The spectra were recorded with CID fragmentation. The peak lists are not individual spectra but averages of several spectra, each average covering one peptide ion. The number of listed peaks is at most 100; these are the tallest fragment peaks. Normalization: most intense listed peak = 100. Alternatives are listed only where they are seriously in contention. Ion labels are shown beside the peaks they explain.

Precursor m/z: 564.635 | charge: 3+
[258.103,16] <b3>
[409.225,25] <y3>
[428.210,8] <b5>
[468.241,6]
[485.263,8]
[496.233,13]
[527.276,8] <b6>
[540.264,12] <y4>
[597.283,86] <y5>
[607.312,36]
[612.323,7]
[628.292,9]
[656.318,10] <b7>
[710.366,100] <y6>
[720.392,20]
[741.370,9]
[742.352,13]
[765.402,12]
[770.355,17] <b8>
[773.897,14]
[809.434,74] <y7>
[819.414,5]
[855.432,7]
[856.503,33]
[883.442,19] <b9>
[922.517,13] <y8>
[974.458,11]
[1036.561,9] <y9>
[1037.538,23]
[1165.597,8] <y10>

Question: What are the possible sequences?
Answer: AADLGVENIVIGMPHR
How sure: 99%
Not ruled out: none close

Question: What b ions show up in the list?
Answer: b3, b5, b6, b7, b8 and b9.